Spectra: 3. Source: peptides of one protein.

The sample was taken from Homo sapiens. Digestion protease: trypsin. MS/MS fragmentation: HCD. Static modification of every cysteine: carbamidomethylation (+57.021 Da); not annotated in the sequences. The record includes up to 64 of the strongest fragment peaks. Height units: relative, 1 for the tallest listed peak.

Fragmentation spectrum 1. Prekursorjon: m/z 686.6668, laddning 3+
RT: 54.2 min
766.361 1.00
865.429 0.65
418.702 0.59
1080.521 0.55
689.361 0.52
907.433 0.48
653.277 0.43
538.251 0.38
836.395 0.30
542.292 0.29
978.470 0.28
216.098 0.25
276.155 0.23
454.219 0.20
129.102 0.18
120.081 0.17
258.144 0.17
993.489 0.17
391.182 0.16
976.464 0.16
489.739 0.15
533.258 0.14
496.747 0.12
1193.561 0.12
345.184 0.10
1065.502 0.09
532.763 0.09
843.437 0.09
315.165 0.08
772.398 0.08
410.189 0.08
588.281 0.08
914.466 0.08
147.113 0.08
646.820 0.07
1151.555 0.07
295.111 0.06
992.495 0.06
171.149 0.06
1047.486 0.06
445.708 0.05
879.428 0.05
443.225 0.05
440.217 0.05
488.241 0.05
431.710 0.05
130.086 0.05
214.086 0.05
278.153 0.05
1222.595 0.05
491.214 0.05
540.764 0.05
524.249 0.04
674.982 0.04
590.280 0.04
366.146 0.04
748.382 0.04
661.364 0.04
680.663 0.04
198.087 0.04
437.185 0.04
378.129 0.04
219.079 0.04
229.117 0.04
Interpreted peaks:
147.11	y1 +K
276.16	y2 +E
391.18	y3 +D
538.25	y4 +F
653.28	y5 +D
766.36	y6 +L
865.43	y7 +V
993.49	y8 +Q
1080.52	y9 +S
540.76	y9++
1151.56	y10 +A
1222.60	y11 +A
443.23	b4
542.29	b5 +V
689.36	b6 +F
345.18	b6++
836.40	b7 +M(ox)
418.70	b7++
907.43	b8 +A
454.22	b8++
978.47	b9 +A
489.74	b9++
1065.50	b10 +S
533.26	b10++
1193.56	b11 +Q
646.82	b12++ +V
129.10	y1-H2O
130.09	y1-NH3
258.14	y2-H2O
976.46	y8-NH3
488.24	y8-H2O++
772.40	b7-CH4SO
410.19	b7-NH3++
843.44	b8-CH4SO
445.71	b8-NH3++
914.47	b9-CH4SO
1047.49	b10-H2O
524.25	b10-H2O++
588.28	b11-H2O++
661.36	a6
680.66	prec-H2O+++
198.09	internal SQ-H2O
216.10	internal SQ
219.08	internal M(ox)A
229.12	internal EV
295.11	internal FM(ox)
315.17	internal SQV
366.15	internal FM(ox)A
378.13	internal DFD
437.19	internal FM(ox)AA
491.21	internal LDFD
120.08	Imm-F
Proposed sequence: KGQEVFM(ox)AASQVLDFDEK
Probability: 0.99

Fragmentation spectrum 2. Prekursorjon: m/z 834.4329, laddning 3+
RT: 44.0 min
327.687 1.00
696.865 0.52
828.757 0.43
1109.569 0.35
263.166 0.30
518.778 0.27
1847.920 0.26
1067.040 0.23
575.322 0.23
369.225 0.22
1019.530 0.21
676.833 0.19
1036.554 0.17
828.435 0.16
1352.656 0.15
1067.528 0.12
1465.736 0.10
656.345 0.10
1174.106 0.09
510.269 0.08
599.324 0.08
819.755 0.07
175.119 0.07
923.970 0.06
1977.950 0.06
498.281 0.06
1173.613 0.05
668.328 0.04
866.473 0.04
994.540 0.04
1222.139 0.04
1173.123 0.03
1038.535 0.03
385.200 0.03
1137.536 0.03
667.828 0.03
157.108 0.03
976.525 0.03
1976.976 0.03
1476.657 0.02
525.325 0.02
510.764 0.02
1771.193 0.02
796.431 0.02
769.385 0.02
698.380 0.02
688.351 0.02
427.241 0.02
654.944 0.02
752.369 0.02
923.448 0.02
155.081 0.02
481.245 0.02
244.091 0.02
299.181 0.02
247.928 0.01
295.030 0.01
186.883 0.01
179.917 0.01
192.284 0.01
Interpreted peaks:
175.12	y1 +R
369.23	y3 +PP
525.33	y4 +R
263.17	y4++
327.69	y5++ +E
769.39	y6 +D
385.20	y6++
1036.55	y9 +PGL
518.78	y9++
575.32	y10++ +L
696.87	y12++ +NE
299.18	b3 +RAA
427.24	b4 +Q
498.28	b5 +A
599.32	b6 +T
656.35	b7 +G
994.54	b10 +PLQ
1109.57	b11 +D
1352.66	b13 +NE
676.83	b13++
1465.74	b14 +L
1847.92	b18
1976.98	b19 +E
1067.04	b20++ +R
157.11	y1-H2O
752.37	y6-NH3
1019.53	y9-NH3
510.27	y9-NH3++
688.35	y12-NH3++
481.25	b5-NH3
976.53	b10-H2O
667.83	b13-H2O++
828.44	prec-H2O+++
828.76	prec-NH3+++
155.08	internal GP
244.09	internal QD
668.33	b13-H2O++ iso1
Proposed sequence: RAAQATGPLQDNELPGLDERPPR
Probability: 0.99

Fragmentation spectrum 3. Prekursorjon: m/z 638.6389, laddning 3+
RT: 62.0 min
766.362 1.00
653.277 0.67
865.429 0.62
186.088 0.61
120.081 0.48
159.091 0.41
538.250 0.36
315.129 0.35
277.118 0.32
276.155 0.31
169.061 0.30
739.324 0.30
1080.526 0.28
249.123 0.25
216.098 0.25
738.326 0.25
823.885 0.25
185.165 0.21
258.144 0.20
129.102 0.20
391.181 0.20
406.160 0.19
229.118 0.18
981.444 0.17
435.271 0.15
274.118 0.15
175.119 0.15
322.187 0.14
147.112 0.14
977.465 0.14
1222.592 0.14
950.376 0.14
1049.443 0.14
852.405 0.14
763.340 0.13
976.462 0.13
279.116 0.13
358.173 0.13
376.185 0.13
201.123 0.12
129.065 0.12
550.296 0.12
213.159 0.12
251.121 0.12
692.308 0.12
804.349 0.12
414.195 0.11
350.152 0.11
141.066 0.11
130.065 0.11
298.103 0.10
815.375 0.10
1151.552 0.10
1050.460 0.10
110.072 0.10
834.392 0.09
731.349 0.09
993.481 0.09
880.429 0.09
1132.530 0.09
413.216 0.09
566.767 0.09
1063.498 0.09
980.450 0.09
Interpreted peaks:
147.11	y1 +K
276.16	y2 +E
391.18	y3 +D
538.25	y4 +F
653.28	y5 +D
766.36	y6 +L
865.43	y7 +V
993.48	y8 +Q
1080.53	y9 +S
1151.55	y10 +A
1222.59	y11 +A
186.09	b2 +GQ
315.13	b3 +E
414.20	b4 +V
692.31	b6 +FM
763.34	b7 +A
834.39	b8 +A
129.10	y1-H2O
258.14	y2-H2O
976.46	y8-NH3
1063.50	y9-NH3
169.06	b2-NH3
298.10	b3-NH3
185.17	internal VL-CO
201.12	internal EV-CO
213.16	internal VL
216.10	internal SQ
229.12	internal EV
251.12	internal FM-CO
279.12	internal FM
350.15	internal FMA
358.17	internal AASQ
376.19	internal EVF
120.08	Imm-F
977.47	y8-NH3 iso1
Proposed sequence: GQEVFMAASQVLDFDEK
Probability: 0.99

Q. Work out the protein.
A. Growth/differentiation factor 10 (GDF10, P55107).

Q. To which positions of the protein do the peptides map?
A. RAAQATGPLQDNELPGLDERPPR (290-312), KGQEVFMAASQVLDFDEK (343-360), GQEVFMAASQVLDFDEK (344-360).

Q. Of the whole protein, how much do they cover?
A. 9% of the sequence (41 out of 478 residues).